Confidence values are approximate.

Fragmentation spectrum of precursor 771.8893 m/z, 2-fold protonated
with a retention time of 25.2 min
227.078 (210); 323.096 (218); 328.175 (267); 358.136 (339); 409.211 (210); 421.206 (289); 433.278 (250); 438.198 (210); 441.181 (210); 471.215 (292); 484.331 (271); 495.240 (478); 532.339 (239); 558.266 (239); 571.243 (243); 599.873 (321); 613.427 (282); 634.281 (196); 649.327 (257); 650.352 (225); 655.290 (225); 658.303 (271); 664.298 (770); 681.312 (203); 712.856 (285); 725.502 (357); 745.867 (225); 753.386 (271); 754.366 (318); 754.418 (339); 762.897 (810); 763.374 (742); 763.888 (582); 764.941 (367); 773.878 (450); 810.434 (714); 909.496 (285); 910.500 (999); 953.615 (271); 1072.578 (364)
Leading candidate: ENNLYVYDVASKK (confidence 98%)
Calculated mass: 1541.7726 Da | Precursor error: -5.5 ppm | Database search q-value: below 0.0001 | Stretches of unproven order: E1-N2, Y7-D8, A10-K13
Peak assignments: 433.278 y4 | 532.339 y5 | 810.434 y7 | 909.496 y8 | 1072.578 y9 | 650.352 y11++ | 358.136 b3 | 471.215 b4 | 634.281 b5 | 762.897 p-H2O++ | 763.374 p-NH3++

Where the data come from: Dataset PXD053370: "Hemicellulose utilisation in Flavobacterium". The sample was prepared from Flavobacterium sp. F52. Conditions of this sample: material: whole cells; medium: minimal A medium with glucose. Digest: trypsin. Source instrument: Orbitrap Fusion.